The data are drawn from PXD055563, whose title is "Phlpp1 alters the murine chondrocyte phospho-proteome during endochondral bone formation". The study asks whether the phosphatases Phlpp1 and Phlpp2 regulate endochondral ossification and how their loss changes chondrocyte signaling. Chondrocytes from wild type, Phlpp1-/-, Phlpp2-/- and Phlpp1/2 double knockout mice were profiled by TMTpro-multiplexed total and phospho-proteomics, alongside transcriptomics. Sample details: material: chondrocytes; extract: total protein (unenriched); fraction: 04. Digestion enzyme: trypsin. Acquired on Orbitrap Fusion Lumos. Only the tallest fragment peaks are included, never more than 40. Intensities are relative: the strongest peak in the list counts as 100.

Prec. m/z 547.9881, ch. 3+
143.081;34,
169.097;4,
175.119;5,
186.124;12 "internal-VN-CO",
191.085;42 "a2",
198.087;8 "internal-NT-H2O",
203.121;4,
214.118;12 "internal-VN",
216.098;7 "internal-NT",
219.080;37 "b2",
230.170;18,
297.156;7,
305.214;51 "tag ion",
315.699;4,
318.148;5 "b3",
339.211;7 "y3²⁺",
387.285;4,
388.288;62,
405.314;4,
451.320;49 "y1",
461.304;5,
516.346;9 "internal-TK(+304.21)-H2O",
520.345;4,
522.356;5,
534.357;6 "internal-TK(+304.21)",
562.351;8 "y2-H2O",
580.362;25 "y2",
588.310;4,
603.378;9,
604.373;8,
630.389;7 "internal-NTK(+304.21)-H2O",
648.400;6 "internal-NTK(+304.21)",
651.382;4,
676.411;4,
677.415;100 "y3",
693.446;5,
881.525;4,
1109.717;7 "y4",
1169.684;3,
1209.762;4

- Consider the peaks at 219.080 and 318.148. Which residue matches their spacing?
  The distance between the peaks is 99.068, which fits the residue mass of valine (V), 99.068.

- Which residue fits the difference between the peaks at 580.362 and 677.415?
  The separation is 97.053, consistent with proline (P) at residue mass 97.053.

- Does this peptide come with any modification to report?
  Yes, as follows: a TMTpro tag on K6 and a TMTpro tag on K9.

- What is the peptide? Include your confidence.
  #1 SMVNTK(+304.21)PEK(+304.21) 99%

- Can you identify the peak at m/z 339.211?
  m/z 339.211 corresponds to y3²⁺, i.e. the last 3 residues (PEK), charge 2+.

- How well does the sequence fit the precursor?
  The theoretical m/z is 547.9878, which gives an error of +0.5 ppm.

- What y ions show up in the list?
  y1, y2, y3 and y4.

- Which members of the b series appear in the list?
  b2 and b3.